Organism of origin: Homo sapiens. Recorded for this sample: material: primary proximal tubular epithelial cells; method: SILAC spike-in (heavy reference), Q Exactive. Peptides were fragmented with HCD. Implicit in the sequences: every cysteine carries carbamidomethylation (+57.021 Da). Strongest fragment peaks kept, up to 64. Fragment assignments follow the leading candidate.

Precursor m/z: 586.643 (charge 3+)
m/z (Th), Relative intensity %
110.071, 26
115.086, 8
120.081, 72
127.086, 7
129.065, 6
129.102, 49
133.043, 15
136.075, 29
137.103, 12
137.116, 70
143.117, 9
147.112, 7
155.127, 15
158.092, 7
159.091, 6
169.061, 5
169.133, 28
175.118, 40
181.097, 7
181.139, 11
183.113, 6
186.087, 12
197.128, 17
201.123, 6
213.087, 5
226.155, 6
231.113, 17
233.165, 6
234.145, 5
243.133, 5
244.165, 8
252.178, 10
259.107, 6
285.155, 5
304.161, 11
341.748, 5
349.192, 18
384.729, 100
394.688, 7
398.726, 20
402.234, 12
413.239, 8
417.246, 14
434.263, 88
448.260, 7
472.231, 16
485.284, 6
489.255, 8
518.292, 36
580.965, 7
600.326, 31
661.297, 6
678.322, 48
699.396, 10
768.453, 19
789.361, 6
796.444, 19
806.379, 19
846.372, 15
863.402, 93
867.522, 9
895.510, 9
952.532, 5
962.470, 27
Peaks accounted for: 175.118 y1, 304.161 y2, 417.246 y3, 518.292 y4, 678.322 y5, 806.379 y6, 863.402 y7, 962.470 y8, 259.107 b2, 472.231 b4, 600.326 b5, 349.192 b6++, 796.444 b7, 398.726 b7++, 895.510 b8, 448.260 b8++, 952.532 b9, 158.092 y1-NH3, 661.297 y5-NH3, 789.361 y6-NH3, 394.688 y6-H2O++, 846.372 y7-NH3, 231.113 a2, 768.453 a7, 867.522 a8, 580.965 precursor-NH3+++, 169.133 int PV-CO, 186.087 int GQ, 197.128 int PV, 226.155 int KP, 243.133 int IE, 285.155 int VGQ, 120.081 imm. F, 133.043 imm. C(cam)
Call: (-17.03)-QFGRKPVVGQCTIER [99%]
Modified residues: cyclisation to pyroglutamate on the N-terminus
Formula: C76H124N24O22S
Bonds covered: 12 of 14